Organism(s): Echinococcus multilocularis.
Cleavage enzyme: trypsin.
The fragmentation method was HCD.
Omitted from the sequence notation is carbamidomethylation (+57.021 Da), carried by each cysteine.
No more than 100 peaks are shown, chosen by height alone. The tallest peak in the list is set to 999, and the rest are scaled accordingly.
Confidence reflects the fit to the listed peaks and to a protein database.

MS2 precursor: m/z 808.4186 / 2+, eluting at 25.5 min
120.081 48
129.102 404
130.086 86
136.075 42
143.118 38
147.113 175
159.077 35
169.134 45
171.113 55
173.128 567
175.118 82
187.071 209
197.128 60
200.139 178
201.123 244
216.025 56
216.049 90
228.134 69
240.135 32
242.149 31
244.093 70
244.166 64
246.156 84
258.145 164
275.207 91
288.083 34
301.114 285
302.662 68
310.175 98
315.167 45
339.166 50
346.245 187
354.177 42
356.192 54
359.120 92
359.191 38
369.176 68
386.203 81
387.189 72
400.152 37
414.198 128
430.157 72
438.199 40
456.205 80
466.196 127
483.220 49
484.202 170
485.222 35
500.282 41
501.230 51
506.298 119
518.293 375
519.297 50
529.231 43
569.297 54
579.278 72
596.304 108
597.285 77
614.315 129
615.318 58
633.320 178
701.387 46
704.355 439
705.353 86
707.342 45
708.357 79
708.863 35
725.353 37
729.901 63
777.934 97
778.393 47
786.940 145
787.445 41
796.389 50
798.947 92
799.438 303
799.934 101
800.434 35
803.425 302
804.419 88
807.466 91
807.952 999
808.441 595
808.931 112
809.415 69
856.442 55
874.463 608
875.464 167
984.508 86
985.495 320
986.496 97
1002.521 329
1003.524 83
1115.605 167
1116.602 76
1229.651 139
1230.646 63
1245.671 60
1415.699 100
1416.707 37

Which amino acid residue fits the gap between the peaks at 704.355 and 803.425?
A gap of 99.070 fits valine (V), residue mass 99.068.

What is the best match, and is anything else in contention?
SLGENLQAVADGDAKK
Conf.: 0.99

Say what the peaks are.
y1-H2O 129.102; y1-NH3 130.086; int LG-CO 143.118; y1 147.113; int GE-CO 159.077; int LG 171.113; a2 173.128; int GE 187.071; int AK 200.139; b2 201.123; int NL 228.134; b3-H2O 240.135; int LQ 242.149; int EN 244.093; b3 258.145; y2 275.207; int DGD 288.083; int GEN 301.114; int DAK 315.167; y3 346.245; int NLQ 356.192; int ADGD 359.120; a4 359.191; b4-H2O 369.176; b4 387.189; int LGEN 414.198; b5-H2O 483.220; b5-NH3 484.202; y5-H2O 500.282; b5 501.230; y5 518.293; y5 iso1 519.297; b6-H2O 596.304; b6-NH3 597.285; b6 614.315; b6 iso1 615.318; y6 633.320; y7 704.355; y7 iso1 705.353; y14²⁺ 708.357; y14²⁺ iso1 708.863; b7-NH3 725.353; b8-NH3 796.389; y8 803.425; y9 874.463; y9 iso1 875.464; y10-H2O 984.508; y10-NH3 985.495; y10-NH3 iso1 986.496; y10 1002.521; y10 iso1 1003.524; y11 1115.605; y11 iso1 1116.602; y12 1229.651; y12 iso1 1230.646

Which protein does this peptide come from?
Serine protease inhibitor (serp1, Q8WT41), residues 71 to 86 (other genes whose proteins hold it: 2).

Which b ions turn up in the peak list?
b2, b3, b4, b5 and b6.

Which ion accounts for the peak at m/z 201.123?
m/z 201.123 is labelled b2, which refers to the first 2 residues (SL), charge 1+.

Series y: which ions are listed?
y1, y2, y3, y5, y6, y7, y8, y9, y10, y11, y12 and y14.